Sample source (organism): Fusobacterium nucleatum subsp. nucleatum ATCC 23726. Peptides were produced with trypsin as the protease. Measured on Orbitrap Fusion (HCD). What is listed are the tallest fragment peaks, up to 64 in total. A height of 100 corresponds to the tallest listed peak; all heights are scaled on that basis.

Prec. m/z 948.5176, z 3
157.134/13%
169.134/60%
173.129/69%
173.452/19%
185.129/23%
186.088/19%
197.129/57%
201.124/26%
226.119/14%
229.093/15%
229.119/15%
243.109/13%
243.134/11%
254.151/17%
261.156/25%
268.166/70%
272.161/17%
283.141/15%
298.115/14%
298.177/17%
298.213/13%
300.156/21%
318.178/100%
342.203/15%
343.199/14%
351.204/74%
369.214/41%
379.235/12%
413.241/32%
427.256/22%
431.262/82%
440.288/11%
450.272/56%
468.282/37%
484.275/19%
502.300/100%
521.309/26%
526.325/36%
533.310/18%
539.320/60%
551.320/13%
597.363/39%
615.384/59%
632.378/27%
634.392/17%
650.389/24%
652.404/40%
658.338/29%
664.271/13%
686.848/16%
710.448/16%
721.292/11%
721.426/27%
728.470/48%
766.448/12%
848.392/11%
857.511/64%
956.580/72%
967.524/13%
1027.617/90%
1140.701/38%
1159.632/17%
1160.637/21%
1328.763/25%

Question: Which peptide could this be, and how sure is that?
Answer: SIPVATVAINNSYNAGMLAVEILAIGNK (98%)

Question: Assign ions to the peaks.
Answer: 157.134 (int AI-CO) | 169.134 (int PV-CO) | 173.129 (a2+) | 185.129 (int AI) | 186.088 (int NA) | 197.129 (int PV) | 201.124 (b2+) | 229.093 (int NN) | 229.119 (int VE) | 243.109 (int NAG) | 243.134 (int EI) | 254.151 (int VAT-H2O) | 261.156 (y2+) | 268.166 (int PVA) | 272.161 (int VAT) | 298.177 (b3+) | 298.213 (int ILA) | 300.156 (int AVE) | 318.178 (y3+) | 342.203 (int VEI) | 343.199 (int ATVA) | 369.214 (int PVAT) | 379.235 (b4-H2O+) | 413.241 (int LAVE) | 427.256 (int EILA) | 431.262 (y4+) | 440.288 (a5+) | 450.272 (b5-H2O+) | 468.282 (b5+) | 502.300 (y5+) | 539.320 (int PVATVA) | 551.320 (b6-H2O+) | 615.384 (y6+) | 650.389 (b7-H2O+) | 721.426 (b8-H2O+) | 728.470 (y7+) | 857.511 (y8+) | 956.580 (y9+) | 1027.617 (y10+) | 1140.701 (y11+) | 1328.763 (y13+)

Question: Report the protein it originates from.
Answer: N5-carboxyaminoimidazole ribonucleotide mutase (purE, D5RA31), residues 105 to 132.

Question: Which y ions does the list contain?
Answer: y2, y3, y4, y5, y6, y7, y8, y9, y10, y11 and y13.

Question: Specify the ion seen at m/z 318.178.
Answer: The ion y3+ gives the peak at m/z 318.178; it corresponds to the last 3 residues (GNK), charge 1+.